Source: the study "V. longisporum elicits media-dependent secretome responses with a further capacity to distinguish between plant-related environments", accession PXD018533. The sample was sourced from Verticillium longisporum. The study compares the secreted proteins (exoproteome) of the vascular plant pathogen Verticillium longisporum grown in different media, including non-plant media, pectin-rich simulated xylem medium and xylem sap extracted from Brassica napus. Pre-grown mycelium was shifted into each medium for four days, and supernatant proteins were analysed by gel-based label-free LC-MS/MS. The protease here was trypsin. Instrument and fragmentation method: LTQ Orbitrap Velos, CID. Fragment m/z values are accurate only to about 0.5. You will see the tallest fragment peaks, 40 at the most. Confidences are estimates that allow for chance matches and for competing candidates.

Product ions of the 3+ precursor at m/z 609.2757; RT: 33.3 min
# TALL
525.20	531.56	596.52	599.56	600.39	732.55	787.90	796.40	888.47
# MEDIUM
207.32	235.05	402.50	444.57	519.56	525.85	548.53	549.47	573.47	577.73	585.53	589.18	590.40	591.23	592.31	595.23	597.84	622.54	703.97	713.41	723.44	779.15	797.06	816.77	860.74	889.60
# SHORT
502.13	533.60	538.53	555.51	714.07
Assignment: AYQGYFHSPDEELNR
Estimated confidence: 99%
Theoretical neutral mass: 1824.8067 Da
Mass error: -0.8 ppm
Share of listed intensity explained: 37%
Backbone bonds with an ion: 4 of 14
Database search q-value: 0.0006
Annotation: 732.55 -> y12++; 796.40 -> y13++; 531.56 -> y13+++ or y4+; 703.97 -> y11++ or b12-H2O++; 548.53 -> y9++; 235.05 -> b2+; 622.54 -> y10++; 723.44 -> y12-H2O++